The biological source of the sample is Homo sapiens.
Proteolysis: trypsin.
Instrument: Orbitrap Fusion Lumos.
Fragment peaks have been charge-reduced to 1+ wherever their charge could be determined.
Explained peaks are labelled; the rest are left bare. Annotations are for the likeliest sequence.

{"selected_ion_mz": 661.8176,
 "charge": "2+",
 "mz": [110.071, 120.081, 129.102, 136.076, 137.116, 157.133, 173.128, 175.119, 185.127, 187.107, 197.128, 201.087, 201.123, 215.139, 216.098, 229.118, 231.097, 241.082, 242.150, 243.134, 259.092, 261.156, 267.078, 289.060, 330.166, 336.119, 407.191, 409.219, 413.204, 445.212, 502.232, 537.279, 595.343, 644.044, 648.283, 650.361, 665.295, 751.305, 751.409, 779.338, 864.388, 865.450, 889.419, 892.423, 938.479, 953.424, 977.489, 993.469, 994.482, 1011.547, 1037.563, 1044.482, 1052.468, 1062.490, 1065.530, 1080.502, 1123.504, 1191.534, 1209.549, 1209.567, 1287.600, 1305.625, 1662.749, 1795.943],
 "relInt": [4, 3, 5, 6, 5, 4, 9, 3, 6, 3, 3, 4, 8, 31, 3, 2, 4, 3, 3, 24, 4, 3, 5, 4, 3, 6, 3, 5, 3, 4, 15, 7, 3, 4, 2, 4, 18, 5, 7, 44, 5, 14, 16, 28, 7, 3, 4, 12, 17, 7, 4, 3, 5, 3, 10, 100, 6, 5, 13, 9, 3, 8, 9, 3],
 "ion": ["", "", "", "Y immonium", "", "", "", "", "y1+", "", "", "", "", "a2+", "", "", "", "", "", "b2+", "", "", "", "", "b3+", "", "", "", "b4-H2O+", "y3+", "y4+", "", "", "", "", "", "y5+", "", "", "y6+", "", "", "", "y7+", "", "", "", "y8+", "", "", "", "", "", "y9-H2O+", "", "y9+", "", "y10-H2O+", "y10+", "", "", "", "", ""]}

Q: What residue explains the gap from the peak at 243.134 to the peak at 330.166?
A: Observed difference: 87.032. Matching residue: serine (S). Residue mass: 87.032.

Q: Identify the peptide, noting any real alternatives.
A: LESTLNYGMER[Label:13C(6)15N(4)]
Estimated probability: 0.99